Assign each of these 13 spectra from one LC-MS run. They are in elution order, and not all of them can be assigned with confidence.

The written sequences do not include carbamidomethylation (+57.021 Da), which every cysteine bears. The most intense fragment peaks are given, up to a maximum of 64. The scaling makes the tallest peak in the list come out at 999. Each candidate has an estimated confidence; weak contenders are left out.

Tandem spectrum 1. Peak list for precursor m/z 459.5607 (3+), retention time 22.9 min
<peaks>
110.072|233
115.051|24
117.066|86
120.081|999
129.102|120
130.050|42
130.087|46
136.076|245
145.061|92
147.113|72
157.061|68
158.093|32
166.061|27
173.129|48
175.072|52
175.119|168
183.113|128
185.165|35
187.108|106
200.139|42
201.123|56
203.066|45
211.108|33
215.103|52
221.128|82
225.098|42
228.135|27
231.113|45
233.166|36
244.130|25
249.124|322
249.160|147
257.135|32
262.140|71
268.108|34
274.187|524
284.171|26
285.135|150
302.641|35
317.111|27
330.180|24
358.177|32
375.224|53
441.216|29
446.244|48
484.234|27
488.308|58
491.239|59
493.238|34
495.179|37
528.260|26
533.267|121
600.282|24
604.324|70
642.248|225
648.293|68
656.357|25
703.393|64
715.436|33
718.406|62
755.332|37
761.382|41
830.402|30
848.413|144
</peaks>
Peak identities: imm(H) at 110.072 | a2 at 117.066 | imm(F) at 120.081 | b2 at 145.061 | y1-NH3 at 158.093 | internal SL-CO at 173.129 | internal DS-CO at 175.072 | y1 at 175.119 | internal SL-H2O at 183.113 | internal DV-CO at 187.108 | internal SL at 201.123 | internal DS at 203.066 | internal DV at 215.103 | internal HS at 225.098 | b3 at 244.130 | y2 at 274.187 | internal FH at 285.135 | y9-H2O(2+) at 484.234 | y9(2+) at 493.238 | b5 at 528.260 | y5 at 533.267 | y6 at 648.293 | y7 at 761.382 | y8-H2O at 830.402 | y8 at 848.413
Peptide candidates:
1) SGVFHSLDSGDVR via the M+1 peak - near certain
Theoretical neutral mass: 1374.6528 Da | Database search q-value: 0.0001 | Neutral mass: 1375.660 Da (M+1 peak)

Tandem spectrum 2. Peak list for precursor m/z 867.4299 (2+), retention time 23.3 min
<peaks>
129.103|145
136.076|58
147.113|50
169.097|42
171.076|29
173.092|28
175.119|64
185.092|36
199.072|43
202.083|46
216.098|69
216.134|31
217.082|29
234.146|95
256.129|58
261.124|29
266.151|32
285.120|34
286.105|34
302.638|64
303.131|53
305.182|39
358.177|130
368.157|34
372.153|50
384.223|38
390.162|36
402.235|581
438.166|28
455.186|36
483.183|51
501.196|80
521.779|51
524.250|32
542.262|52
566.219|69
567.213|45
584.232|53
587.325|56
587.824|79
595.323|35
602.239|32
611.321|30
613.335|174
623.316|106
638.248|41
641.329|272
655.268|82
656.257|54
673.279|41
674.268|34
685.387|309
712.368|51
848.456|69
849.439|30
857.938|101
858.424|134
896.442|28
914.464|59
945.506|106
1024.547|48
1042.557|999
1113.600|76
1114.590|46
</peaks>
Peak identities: y1-H2O at 129.103 | imm(Y) at 136.076 | y1 at 147.113 | internal AP at 169.097 | internal TA at 173.092 | internal PS at 185.092 | b2-H2O at 199.072 | internal SN at 202.083 | internal NT at 216.098 | y2-H2O at 216.134 | b2 at 217.082 | y2 at 234.146 | internal PAS at 256.129 | internal PY at 261.124 | internal APP at 266.151 | internal SNT-H2O at 285.120 | b3-H2O at 286.105 | internal SNT at 303.131 | y3 at 305.182 | internal PPY at 358.177 | y4-H2O at 384.223 | internal SSNT at 390.162 | y4 at 402.235 | b5-H2O at 501.196 | y10(2+) at 521.779 | internal PPYPS at 542.262 | b6-H2O at 602.239 | internal PPYPSV at 641.329 | b7-H2O at 673.279 | b7-NH3 at 674.268 | y7 at 685.387 | y8 at 848.456 | y9 at 945.506 | y10-H2O at 1024.547 | y10 at 1042.557 | y11 at 1113.600
Peptide candidates:
1) ESSNTTAPPYPSVPASK via the M+1 peak - very likely
Theoretical neutral mass: 1731.8315 Da | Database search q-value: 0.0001 | Neutral mass: 1732.845 Da (M+1 peak)

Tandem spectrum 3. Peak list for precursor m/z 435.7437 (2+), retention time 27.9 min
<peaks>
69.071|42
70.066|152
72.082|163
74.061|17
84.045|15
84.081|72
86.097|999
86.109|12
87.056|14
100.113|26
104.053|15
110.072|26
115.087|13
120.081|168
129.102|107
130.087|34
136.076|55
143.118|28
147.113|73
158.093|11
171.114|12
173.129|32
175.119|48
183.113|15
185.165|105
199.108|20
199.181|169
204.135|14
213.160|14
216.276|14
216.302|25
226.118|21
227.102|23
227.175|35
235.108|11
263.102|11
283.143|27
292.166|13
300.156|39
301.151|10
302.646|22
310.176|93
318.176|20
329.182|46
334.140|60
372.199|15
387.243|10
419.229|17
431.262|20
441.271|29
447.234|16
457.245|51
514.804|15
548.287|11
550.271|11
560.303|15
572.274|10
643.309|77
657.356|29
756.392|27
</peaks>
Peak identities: imm(K-NH3) at 84.081 | imm(L/I) at 86.097 | imm(F) at 120.081 | y1-H2O at 129.102 | y1-NH3 at 130.087 | imm(Y) at 136.076 | y1 at 147.113 | a2 at 199.181 | b2 at 227.175 | internal DF-CO at 235.108 | internal DF at 263.102 | y2-H2O at 292.166 | internal LAD at 300.156 | y2 at 310.176 | internal ADF at 334.140 | y3 at 457.245 | b5 at 560.303 | y4 at 572.274 | y5 at 643.309 | y6 at 756.392
Peptide candidates:
1) ILADFYK via the M+1 peak - near certain
Theoretical neutral mass: 868.4695 Da | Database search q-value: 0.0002 | Neutral mass: 869.473 Da (M+1 peak)

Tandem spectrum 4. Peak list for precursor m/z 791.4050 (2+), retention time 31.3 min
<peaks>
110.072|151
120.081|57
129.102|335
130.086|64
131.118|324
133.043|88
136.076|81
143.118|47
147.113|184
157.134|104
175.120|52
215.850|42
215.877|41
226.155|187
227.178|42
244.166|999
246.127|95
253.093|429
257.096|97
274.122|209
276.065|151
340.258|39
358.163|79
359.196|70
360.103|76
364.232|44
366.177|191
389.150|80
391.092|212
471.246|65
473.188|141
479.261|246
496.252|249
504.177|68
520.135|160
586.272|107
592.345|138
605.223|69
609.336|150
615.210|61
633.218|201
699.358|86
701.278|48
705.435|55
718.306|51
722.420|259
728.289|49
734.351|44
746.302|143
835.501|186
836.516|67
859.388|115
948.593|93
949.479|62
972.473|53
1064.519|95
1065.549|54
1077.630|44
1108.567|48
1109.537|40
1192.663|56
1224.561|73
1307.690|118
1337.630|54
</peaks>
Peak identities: imm(H) at 110.072 | y1-H2O at 129.102 | y1-NH3 at 130.086 | imm(C(cam)) at 133.043 | y1 at 147.113 | y2-H2O at 226.155 | internal LI at 227.178 | y2 at 244.166 | a2 at 246.127 | internal HD at 253.093 | b2 at 274.122 | internal CD at 276.065 | internal LIL at 340.258 | internal DEL at 358.163 | y3 at 359.196 | internal DDE at 360.103 | internal LIH at 364.232 | internal IHD at 366.177 | b3 at 389.150 | internal CDD at 391.092 | internal DELI at 471.246 | internal DDEL at 473.188 | internal LIHD at 479.261 | y4 at 496.252 | b4 at 504.177 | internal CDDE at 520.135 | a5 at 605.223 | y5 at 609.336 | b5-H2O at 615.210 | b5 at 633.218 | a6 at 718.306 | y6 at 722.420 | b6-H2O at 728.289 | b6 at 746.302 | y7 at 835.501 | b7 at 859.388 | y8 at 948.593 | b8 at 972.473 | y9 at 1077.630 | y10 at 1192.663 | y11 at 1307.690 | b11 at 1337.630
Peptide candidates:
1) ICDDELILIHDPK via the M+1 peak - near certain
Theoretical neutral mass: 1579.7916 Da | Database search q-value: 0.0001 | Neutral mass: 1580.795 Da (M+1 peak)

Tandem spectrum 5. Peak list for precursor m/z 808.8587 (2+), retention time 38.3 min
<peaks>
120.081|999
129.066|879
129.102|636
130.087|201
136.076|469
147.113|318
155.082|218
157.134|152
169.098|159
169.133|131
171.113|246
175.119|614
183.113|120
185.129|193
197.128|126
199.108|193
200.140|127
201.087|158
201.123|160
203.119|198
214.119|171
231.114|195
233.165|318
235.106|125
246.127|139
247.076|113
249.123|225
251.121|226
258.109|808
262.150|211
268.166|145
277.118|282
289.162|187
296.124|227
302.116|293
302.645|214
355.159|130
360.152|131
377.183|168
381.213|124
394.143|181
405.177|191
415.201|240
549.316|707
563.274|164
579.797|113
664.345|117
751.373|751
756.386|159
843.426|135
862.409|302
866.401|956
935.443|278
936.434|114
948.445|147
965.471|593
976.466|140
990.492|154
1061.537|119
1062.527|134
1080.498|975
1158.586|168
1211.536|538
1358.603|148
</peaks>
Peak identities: imm(F) at 120.081 | b2 at 129.066 | y1 at 175.119 | internal AE at 201.087 | internal MD at 247.076 | internal EF-CO at 249.123 | b3 at 258.109 | internal EF at 277.118 | y2 at 289.162 | a4 at 377.183 | internal FMD at 394.143 | b4 at 405.177 | y4 at 549.316 | y5 at 664.345 | y6 at 751.373 | y7 at 866.401 | y8-NH3 at 948.445 | y8 at 965.471 | y9 at 1080.498 | y10 at 1211.536 | y11 at 1358.603
Peptide candidates:
1) GAEFMDVDSDFLNR via the M+1 peak - near certain
Theoretical neutral mass: 1614.6984 Da | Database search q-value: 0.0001 | Neutral mass: 1615.703 Da (M+1 peak)

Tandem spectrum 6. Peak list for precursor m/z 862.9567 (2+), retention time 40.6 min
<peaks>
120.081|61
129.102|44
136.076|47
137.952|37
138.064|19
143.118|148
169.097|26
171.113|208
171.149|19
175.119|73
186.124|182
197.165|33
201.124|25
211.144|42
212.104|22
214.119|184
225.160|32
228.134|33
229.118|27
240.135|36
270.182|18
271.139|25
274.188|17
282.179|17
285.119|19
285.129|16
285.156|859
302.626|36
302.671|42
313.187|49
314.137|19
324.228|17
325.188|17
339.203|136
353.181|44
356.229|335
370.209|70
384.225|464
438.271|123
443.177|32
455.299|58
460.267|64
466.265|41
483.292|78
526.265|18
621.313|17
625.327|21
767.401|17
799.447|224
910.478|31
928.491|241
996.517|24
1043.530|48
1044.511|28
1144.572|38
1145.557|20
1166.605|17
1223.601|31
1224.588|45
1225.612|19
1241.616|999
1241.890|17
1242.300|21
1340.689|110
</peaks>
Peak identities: a2 at 143.118 | b2 at 171.113 | y1 at 175.119 | internal NV-CO at 186.124 | internal PL at 211.144 | internal NV at 214.119 | internal IN at 228.134 | y2 at 274.188 | b3 at 285.156 | internal NVV at 313.187 | internal PTD at 314.137 | a4 at 356.229 | b4 at 384.225 | internal PTDE at 443.177 | a5 at 455.299 | y3 at 460.267 | b5-NH3 at 466.265 | b5 at 483.292 | internal PLEW at 526.265 | y10(2+) at 621.313 | y6 at 799.447 | y7-H2O at 910.478 | y7 at 928.491 | y9 at 1144.572 | y10-H2O at 1223.601 | y10-NH3 at 1224.588 | y10 at 1241.616 | y11 at 1340.689
Peptide candidates:
1) GINVVPTDEPLEWVR via the M+1 peak - near certain
Theoretical neutral mass: 1722.8941 Da | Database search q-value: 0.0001 | Neutral mass: 1723.899 Da (M+1 peak)

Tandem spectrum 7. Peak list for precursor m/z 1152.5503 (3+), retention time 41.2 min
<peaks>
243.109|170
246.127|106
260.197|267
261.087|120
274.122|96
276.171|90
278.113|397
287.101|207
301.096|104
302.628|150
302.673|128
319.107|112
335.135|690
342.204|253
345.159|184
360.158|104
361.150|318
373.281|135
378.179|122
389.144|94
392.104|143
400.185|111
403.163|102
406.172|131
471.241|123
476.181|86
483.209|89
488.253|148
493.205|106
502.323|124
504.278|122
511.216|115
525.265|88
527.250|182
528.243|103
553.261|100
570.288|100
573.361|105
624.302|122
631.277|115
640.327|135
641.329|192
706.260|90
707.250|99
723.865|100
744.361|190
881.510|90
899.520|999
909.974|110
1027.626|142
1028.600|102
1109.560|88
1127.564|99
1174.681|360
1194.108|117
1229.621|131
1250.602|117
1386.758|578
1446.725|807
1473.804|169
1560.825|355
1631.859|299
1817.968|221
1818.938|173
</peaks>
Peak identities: internal NGA at 243.109 | internal CL-CO at 246.127 | y2 at 260.197 | b2-NH3 at 261.087 | internal CL at 274.122 | internal FK at 276.171 | b2 at 278.113 | internal DGN at 287.101 | internal ASC-H2O at 301.096 | internal ASC at 319.107 | b3 at 335.135 | internal ACL at 345.159 | internal PDF at 360.158 | y3 at 373.281 | a4 at 378.179 | b4-NH3 at 389.144 | internal CAC at 392.104 | internal IDGN at 400.185 | b4 at 406.172 | b5-NH3 at 476.181 | internal PDFK at 488.253 | b5 at 493.205 | y4 at 502.323 | y5 at 573.361 | internal PTQAEI at 640.327 | internal PTQAEI 13C at 641.329 | b7-H2O at 706.260 | b7-NH3 at 707.250 | y8-H2O at 881.510 | y8 at 899.520 | y10 at 1174.681 | y22(2+) at 1194.108 | y12 at 1386.758 | y13 at 1473.804 | y14 at 1560.825 | y15 at 1631.859
Peptide candidates:
1) YNGASCACLAGIDGNIWASSPDFKPTQAEILK via the M+1 peak - very likely
Theoretical neutral mass: 3453.6333 Da | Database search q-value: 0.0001 | Neutral mass: 3454.629 Da (M+1 peak)

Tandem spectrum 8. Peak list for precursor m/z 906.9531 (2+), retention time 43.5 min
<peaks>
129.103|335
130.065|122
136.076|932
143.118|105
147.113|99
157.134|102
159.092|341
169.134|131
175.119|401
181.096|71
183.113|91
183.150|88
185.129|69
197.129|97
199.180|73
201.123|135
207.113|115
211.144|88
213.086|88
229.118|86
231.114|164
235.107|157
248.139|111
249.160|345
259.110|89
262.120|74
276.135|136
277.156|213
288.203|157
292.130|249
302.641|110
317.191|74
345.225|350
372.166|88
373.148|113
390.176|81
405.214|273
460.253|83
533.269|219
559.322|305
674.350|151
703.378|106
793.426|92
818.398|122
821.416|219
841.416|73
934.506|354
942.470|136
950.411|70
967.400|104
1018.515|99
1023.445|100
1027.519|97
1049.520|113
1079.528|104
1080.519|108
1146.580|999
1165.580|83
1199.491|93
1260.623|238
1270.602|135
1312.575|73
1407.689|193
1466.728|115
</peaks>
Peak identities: imm(Y) at 136.076 | y1 at 175.119 | internal DL-CO at 201.123 | internal PD at 213.086 | internal DL at 229.118 | internal QF-CO at 248.139 | a2 at 249.160 | internal FN at 262.120 | internal QF at 276.135 | b2 at 277.156 | internal YQ at 292.130 | y3 at 345.225 | internal QFN at 390.176 | b3 at 405.214 | y4 at 460.253 | y5 at 559.322 | y6 at 674.350 | y7 at 821.416 | y8 at 934.506 | y9 at 1049.520 | y10 at 1146.580 | y11 at 1260.623 | y12 at 1407.689
Peptide candidates:
1) LYQFNPDLFDVDAVR via the M+1 peak - near certain
Theoretical neutral mass: 1810.8890 Da | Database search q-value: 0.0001 | Neutral mass: 1811.892 Da (M+1 peak)

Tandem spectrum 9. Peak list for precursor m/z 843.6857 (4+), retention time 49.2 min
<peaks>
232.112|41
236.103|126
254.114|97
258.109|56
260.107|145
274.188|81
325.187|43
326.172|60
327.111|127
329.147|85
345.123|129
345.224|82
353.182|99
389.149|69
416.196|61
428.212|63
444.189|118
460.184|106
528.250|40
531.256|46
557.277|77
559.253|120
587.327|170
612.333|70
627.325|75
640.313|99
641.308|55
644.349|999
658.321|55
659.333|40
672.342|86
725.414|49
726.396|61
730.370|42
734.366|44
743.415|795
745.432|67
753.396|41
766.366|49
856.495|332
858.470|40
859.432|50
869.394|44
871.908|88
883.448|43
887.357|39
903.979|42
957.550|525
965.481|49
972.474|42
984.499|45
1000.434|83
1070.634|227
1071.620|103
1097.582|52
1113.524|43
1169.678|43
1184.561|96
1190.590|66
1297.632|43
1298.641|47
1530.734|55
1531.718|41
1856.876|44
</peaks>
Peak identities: a3 at 232.112 | internal GAE at 258.109 | b3 at 260.107 | y2 at 274.188 | internal PDL at 326.172 | internal PSC-H2O at 327.111 | internal GAEA at 329.147 | internal PSC at 345.123 | y3 at 345.224 | b4 at 389.149 | internal PSCV at 444.189 | b5 at 460.184 | a6 at 531.256 | internal PSCVI at 557.277 | b6 at 559.253 | y5 at 587.327 | y6-NH3 at 627.325 | y6 at 644.349 | internal PSCVIT at 658.321 | b7 at 672.342 | y7-NH3 at 726.396 | y7 at 743.415 | y8 at 856.495 | b17(2+) at 871.908 | y9 at 957.550 | y10 at 1070.634 | b15 at 1530.734
Peptide candidates:
1) MGAEAVLALMDADKNPDLPSCVITLVGNQAVR via the M+3 peak - very likely
Theoretical neutral mass: 3367.6938 Da | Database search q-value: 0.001 | Neutral mass: 3370.714 Da (M+3 peak)

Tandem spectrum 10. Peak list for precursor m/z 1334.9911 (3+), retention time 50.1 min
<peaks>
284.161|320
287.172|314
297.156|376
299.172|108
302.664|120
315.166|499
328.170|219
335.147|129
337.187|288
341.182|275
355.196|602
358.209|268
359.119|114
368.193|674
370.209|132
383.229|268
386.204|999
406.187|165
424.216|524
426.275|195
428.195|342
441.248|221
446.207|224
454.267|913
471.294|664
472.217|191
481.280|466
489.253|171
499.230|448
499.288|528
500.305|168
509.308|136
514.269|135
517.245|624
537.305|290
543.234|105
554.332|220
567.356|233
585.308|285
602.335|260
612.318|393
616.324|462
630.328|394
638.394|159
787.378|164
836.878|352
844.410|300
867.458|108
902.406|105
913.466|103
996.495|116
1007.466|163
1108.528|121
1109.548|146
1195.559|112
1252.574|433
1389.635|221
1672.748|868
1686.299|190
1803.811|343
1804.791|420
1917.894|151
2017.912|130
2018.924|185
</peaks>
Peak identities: internal PVS at 284.161 | internal LAN at 299.172 | internal LSGG at 315.166 | internal MPV at 328.170 | y2 at 335.147 | internal PVSA at 355.196 | a5 at 358.209 | internal NDE at 359.119 | b5-H2O at 368.193 | b5 at 386.204 | y3 at 406.187 | internal PVSAV at 454.267 | a6 at 471.294 | b6-H2O at 481.280 | b6 at 499.288 | a7 at 602.335 | b7-H2O at 612.318 | y5 at 616.324 | b7 at 630.328 | y16(2+) at 836.878 | y8 at 844.410 | y17(2+) at 902.406 | y9 at 1007.466 | y10 at 1108.528 | y11 at 1195.559 | y12 at 1252.574 | y13 at 1389.635 | y16 at 1672.748 | y19 at 2017.912 | y19 13C at 2018.924
Peptide candidates:
1) ALSGGLMPVSAVLANDEIMLTIMPGEHGSTYGGNPLACR via the M+3 peak - likely
2) ALSGGLMPVSAVLAN(+0.98)DEIMLTIMPGEHGSTYGGNPLACR via the M+2 peak - long shot
The 1 Da shift has two readings: isotope or deamidation.
Neutral mass: 4001.951 Da (M+3 peak)

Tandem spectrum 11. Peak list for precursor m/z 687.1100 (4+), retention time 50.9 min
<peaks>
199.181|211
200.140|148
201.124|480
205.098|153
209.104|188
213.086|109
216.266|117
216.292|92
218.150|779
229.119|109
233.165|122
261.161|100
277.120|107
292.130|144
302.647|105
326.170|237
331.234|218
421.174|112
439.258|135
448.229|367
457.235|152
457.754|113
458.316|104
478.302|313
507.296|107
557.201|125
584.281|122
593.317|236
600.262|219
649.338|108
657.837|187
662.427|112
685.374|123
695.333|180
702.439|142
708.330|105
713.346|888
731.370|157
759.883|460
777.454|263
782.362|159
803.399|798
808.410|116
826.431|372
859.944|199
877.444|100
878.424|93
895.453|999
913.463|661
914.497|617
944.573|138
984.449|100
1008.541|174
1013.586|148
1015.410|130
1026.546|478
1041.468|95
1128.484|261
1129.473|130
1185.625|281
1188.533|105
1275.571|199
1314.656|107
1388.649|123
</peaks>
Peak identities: y2-H2O at 200.140 | y2-NH3 at 201.124 | internal GF at 205.098 | internal PD at 213.086 | y2 at 218.150 | internal DL at 229.119 | internal IF-CO at 233.165 | internal IF at 261.161 | internal FE at 277.120 | internal SGF at 292.130 | internal PDL at 326.170 | y3 at 331.234 | internal SGFE at 421.174 | internal PDLI at 439.258 | b9-H2O(2+) at 448.229 | b9(2+) at 457.235 | y8(2+) at 457.754 | y4 at 478.302 | y9(2+) at 507.296 | y11(2+) at 593.317 | b6 at 600.262 | y12(2+) at 657.837 | y6 at 662.427 | b7-H2O at 695.333 | b7 at 713.346 | y13(2+) at 731.370 | y14(2+) at 759.883 | y7 at 777.454 | y15(2+) at 803.399 | b8 at 826.431 | y16(2+) at 859.944 | b9-H2O at 895.453 | b9 at 913.463 | b10-H2O at 1008.541 | y9 at 1013.586 | b10 at 1026.546 | y11 at 1185.625
Peptide candidates:
1) DGSKPDLISIISGFEGDVHDAIFIAK via the M+1 peak - near certain
Theoretical neutral mass: 2743.4069 Da | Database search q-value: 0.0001 | Neutral mass: 2744.411 Da (M+1 peak)

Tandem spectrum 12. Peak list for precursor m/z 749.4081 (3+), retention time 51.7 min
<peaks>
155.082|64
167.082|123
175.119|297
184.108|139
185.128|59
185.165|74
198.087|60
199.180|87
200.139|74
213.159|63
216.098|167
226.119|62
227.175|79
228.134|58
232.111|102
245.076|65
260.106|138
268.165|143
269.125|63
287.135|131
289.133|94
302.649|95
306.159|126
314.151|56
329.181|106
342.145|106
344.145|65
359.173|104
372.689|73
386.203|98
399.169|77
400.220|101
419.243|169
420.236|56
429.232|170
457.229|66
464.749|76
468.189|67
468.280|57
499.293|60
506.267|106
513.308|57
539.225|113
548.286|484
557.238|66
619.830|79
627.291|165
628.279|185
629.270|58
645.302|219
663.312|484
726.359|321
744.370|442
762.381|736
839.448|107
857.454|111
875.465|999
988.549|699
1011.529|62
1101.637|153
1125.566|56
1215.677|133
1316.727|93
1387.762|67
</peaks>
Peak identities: y1 at 175.119 | internal IA at 185.128 | internal VI-CO at 185.165 | internal TN-H2O at 198.087 | internal LL-CO at 199.180 | internal NL-CO at 200.139 | internal VI at 213.159 | internal TN at 216.098 | internal LL at 227.175 | internal NL at 228.134 | a2 at 232.111 | internal DE at 245.076 | b2 at 260.106 | internal ATN-H2O at 269.125 | internal ATN at 287.135 | y2-NH3 at 289.133 | y2 at 306.159 | internal TNL at 329.181 | b3-NH3 at 342.145 | internal VDE at 344.145 | b3 at 359.173 | y6-H2O(2+) at 372.689 | b4-NH3 at 399.169 | internal IATN at 400.220 | y3 at 419.243 | y7-H2O(2+) at 429.232 | internal LVDE at 457.229 | y4 at 548.286 | b6-NH3 at 557.238 | b7-H2O at 627.291 | b7-NH3 at 628.279 | b7 at 645.302 | y5 at 663.312 | b8-H2O at 726.359 | b8 at 744.370 | y6 at 762.381 | b9-H2O at 839.448 | b9 at 857.454 | y7 at 875.465 | y8 at 988.549 | b11-H2O at 1011.529 | y9 at 1101.637 | b12-H2O at 1125.566 | y10 at 1215.677 | y11 at 1316.727 | y12 at 1387.762
Peptide candidates:
1) QMVGSAAVIATNLLLVDEIMR via the M+2 peak - near certain
Theoretical neutral mass: 2243.2018 Da | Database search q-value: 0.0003 | Neutral mass: 2245.202 Da (M+2 peak)

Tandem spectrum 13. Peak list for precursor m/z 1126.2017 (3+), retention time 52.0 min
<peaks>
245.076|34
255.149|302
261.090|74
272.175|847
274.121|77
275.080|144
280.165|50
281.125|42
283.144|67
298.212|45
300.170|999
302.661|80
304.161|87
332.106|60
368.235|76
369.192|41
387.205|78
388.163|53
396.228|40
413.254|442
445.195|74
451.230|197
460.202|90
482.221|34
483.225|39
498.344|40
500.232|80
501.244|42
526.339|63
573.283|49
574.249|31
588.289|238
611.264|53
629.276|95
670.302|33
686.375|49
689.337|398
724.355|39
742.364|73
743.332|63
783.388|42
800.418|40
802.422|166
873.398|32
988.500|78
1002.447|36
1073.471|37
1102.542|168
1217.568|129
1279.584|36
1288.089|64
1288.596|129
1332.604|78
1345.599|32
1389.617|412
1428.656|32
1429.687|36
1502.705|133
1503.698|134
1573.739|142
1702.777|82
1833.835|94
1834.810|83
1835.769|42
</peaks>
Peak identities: internal DE at 245.076 | internal ME at 261.090 | a2 at 272.175 | internal LC at 274.121 | internal CN at 275.080 | b2 at 300.170 | y2 at 304.161 | internal SDE at 332.106 | internal LLC at 387.205 | internal LCN at 388.163 | b3 at 413.254 | internal LSDE at 445.195 | y3 at 451.230 | a4 at 498.344 | internal PSLSD at 500.232 | b4 at 526.339 | y4 at 588.289 | internal PSLSDE at 629.276 | b5 at 686.375 | y5 at 689.337 | b6-NH3 at 783.388 | b6 at 800.418 | y6 at 802.422 | y7 at 988.500 | y8 at 1102.542 | y9 at 1217.568 | y22-NH3(2+) at 1279.584 | y22(2+) at 1288.089 | y22(2+) 13C at 1288.596 | y10 at 1332.604 | y11 at 1389.617 | y12 at 1502.705 | y12 13C at 1503.698 | y13 at 1573.739 | y14 at 1702.777 | y15 at 1833.835
Peptide candidates:
1) WLLLCNPSLSDEIMEALGDDNWITHFER via the M+2 peak - near certain
Theoretical neutral mass: 3373.5747 Da | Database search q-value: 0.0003 | Neutral mass: 3375.583 Da (M+2 peak)

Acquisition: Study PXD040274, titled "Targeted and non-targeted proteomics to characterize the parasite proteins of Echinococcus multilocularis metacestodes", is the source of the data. Sampled organism(s): Echinococcus multilocularis. Experimental condition: material: metacestode vesicle tissue; method: nanoLC C18, Q Exactive, data-dependent label-free. The protease used was trypsin. Frag. method: HCD.